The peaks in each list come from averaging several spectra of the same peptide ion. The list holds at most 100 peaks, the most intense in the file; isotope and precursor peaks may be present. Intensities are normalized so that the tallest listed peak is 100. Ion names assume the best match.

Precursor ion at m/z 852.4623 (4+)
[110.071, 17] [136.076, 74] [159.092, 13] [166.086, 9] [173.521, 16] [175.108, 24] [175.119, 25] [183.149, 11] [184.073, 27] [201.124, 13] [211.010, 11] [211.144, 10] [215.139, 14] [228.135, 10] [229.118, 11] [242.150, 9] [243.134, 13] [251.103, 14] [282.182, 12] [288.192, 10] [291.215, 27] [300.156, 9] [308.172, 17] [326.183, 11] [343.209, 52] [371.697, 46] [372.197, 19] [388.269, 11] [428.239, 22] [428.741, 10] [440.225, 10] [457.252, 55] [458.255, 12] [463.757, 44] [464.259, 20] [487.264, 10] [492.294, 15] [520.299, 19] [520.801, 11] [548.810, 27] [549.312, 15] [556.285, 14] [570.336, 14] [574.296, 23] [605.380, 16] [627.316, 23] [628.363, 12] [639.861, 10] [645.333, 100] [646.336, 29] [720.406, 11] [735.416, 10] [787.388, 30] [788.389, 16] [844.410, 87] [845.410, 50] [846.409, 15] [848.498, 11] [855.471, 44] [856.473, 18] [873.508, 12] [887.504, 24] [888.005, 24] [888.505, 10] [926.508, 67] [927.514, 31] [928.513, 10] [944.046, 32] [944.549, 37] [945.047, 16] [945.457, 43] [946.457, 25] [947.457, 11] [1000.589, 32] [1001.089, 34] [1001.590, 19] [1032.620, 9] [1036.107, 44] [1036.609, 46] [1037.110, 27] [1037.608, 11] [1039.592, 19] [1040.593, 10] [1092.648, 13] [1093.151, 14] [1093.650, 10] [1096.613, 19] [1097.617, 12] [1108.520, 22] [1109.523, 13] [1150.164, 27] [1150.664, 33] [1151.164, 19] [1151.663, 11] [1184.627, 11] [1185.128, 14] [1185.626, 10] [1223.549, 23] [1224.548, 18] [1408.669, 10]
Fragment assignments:
  175.12 y1
  343.21 y3
  457.25 y4
  570.34 y5
  787.39 y7
  844.41 y8
  945.46 y9
  1108.52 y10
  1223.55 y11
  1184.63 y23^2
  487.26 b4
  574.30 b5
  645.33 b6
  855.47 b8
  926.51 b9
  1039.59 b10
  1096.61 b11
  887.50 b18^2
  944.05 b19^2
  1000.59 b20^2
  1036.11 b21^2
  1092.65 b22^2
  1150.16 b23^2
  326.18 y3-NH3
  440.23 y4-NH3
  556.29 b5-H2O
  627.32 b6-H2O
  183.15 int(PL-CO)
  201.12 int(LS)
  211.14 int(PL)
  228.14 int(IN)
  229.12 int(ID)
  242.15 int(AIG)
  282.18 int(APL)
  300.16 int(AID)
  308.17 int(LGH)
  110.07 Imm-H
  136.08 Imm-Y
  458.26 y4 13C
  646.34 b6 13C
  788.39 y7 13C
  845.41 y8 13C
  846.41 y8 13C2
  856.47 b8 13C
  888.01 b18^2 13C
  888.51 b18^2 13C2
  927.51 b9 13C
  928.51 b9 13C2
  944.55 b19^2 13C
  945.05 b19^2 13C2
  946.46 y9 13C
  947.46 y9 13C2
  1001.09 b20^2 13C
  1001.59 b20^2 13C2
  1036.61 b21^2 13C
  1037.11 b21^2 13C2
  1037.61 b21^2 13C3
  1040.59 b10 13C
  1093.15 b22^2 13C
  1093.65 b22^2 13C2
  1097.62 b11 13C
  1109.52 y10 13C
  1150.66 b23^2 13C
  1151.16 b23^2 13C2
  1151.66 b23^2 13C3
  1185.13 y23^2 13C
  1185.63 y23^2 13C2
  1224.55 y11 13C
Putative IDs:
1. [iTRAQ4plex]-DLGGSAPLAIGLSVALGHLLAIDYTGC[Carbamidomethyl]GINPAR (99%)
Modifications: an iTRAQ 4-plex tag on the N-terminus and carbamidomethylation on C27
Chemical formula: C148[13C]3H248N41[15N]O45S
Share of listed intensity explained: 76%
Backbone bonds with an ion: 20 of 32
Stretches of unproven order: D1-G4, P7-L8, L12-H18, C27-G28, P31-A32

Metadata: The sample is from Plasmodium falciparum. Fragment ions were generated by HCD.